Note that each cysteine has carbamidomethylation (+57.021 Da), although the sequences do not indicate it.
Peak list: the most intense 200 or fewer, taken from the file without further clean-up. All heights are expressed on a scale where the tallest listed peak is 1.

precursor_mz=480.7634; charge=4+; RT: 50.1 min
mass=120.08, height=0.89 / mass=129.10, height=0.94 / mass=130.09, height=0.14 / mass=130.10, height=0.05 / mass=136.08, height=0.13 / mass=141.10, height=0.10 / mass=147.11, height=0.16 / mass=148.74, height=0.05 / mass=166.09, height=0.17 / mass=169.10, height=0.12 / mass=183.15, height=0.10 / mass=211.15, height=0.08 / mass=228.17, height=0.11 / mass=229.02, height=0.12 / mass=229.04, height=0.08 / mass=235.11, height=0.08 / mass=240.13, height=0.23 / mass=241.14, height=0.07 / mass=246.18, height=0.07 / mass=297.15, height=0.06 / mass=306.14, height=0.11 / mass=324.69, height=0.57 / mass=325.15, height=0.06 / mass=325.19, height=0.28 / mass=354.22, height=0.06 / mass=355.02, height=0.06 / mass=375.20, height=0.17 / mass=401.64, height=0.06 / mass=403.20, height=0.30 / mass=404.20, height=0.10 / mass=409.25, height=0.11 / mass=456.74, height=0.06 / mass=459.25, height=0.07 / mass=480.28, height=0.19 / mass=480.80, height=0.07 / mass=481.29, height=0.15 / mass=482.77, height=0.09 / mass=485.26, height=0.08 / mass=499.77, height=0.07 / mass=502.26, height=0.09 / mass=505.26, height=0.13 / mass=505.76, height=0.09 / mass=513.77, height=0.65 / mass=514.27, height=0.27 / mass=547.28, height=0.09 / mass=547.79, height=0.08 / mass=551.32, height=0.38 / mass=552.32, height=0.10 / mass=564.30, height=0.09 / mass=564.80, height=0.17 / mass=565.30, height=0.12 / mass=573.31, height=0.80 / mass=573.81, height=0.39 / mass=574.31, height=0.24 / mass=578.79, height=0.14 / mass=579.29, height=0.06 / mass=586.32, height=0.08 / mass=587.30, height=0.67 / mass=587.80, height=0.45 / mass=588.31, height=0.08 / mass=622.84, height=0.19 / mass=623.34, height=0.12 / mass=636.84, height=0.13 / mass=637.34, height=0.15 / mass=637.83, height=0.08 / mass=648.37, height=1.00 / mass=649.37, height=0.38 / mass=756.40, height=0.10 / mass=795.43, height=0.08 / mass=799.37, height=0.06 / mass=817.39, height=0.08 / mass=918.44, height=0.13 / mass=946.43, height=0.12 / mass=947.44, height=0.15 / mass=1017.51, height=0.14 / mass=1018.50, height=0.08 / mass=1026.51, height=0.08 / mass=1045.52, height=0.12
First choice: KVEVNDRQGFVPAAYVK
Match probability: 99%
Calculated monoisotopic mass: 1919.0265 Da
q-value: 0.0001
Protein's organism: Homo sapiens
Fragment annotation: imm(F) at 120.08; y1-H2O+ at 129.10; y1-NH3+ at 130.09; y1-H2O+ isotope at 130.10; imm(Y) at 136.08; int(PA-CO) at 141.10; y1+ at 147.11; int(PA) at 169.10; b2-NH3+ at 211.15; b2+ at 228.17; int(AY) at 235.11; int(PAA) at 240.13; int(PAA) isotope at 241.14; y2+ at 246.18; int(AAY) at 306.14; y6++ at 324.69; y6++ isotope at 325.19; int(PAAY) at 403.20; int(PAAY) isotope at 404.20; y3+ at 409.25; b8++ at 485.26; int(PAAYV) at 502.26; b9-NH3++ at 505.26; b9++ at 513.77; b9++ isotope at 514.27; y5+ at 551.32; y5+ isotope at 552.32; b10-NH3++ at 578.79; b10-NH3++ isotope at 579.29; b10++ at 587.30; b10++ isotope at 587.80; b10++ 2nd isotope at 588.31; b11++ at 636.84; b11++ isotope at 637.34; y6+ at 648.37; y6+ isotope at 649.37; b14++ at 756.40

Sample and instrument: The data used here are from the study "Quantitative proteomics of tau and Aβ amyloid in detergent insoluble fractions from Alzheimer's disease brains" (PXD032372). The biological material was derived from Homo sapiens. Sample details: material: frontal cortex; clinical group: Alzheimer's disease. Digestion enzyme: Lys-N. Spectra from Orbitrap Eclipse, fragmentation method HCD.